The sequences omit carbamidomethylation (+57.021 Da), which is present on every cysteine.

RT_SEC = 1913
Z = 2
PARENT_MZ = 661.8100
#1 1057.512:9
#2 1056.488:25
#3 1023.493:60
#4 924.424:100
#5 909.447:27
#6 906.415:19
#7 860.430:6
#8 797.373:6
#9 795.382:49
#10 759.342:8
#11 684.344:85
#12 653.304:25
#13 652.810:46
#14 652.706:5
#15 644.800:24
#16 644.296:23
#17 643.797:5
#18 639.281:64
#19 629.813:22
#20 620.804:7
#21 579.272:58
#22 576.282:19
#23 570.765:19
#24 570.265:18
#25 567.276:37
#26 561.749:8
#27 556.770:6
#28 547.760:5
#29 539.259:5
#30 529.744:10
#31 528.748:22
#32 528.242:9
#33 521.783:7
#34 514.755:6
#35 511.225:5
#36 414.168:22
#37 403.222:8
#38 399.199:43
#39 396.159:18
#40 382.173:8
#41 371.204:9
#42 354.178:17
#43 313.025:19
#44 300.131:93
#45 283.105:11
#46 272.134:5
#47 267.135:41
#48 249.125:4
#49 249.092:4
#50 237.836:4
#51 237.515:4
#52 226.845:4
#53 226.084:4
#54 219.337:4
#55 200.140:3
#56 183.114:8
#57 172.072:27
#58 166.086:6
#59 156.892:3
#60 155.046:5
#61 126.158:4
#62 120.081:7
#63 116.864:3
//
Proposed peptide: GNQVERPQM[Oxidation]TF (secure)
Formula: C55H87N17O19S | Calculated monoisotopic mass: 1321.6085 Da | Mass error: -2.3 ppm | Intensity explained: 82% | Measured neutral mass: 1321.605 Da | Stretches of unproven order: G1-N2, P7-Q8
Labelled peaks:
y7 924.424
b3 300.131
b6 684.344
y5 639.281
y8 1023.493
b10^2 579.272
y6 795.382
p-H2O^2 652.810
b4 399.199
y2 267.135
y9-H2O^2 567.276
b2 172.072
b8 909.447
b9 1056.488
p-NH3^2 653.304
y3 414.168
p-CH4SO^2 629.813
b9^2 528.748
y9^2 576.282
b10-NH3^2 570.765
y7-H2O 906.415
b10-H2O^2 570.265
y3-H2O 396.159
b3-NH3 283.105
a4 371.204
b5 528.242
b4-NH3 382.173
immonium F 120.081
y7-CH4SO 860.430
y1 166.086
a3 272.134
b2-NH3 155.046
M[Oxidation]T internal 249.092
y2-H2O 249.125

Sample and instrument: The sample was sourced from Homo sapiens. For these spectra the fragmentation method was HCD.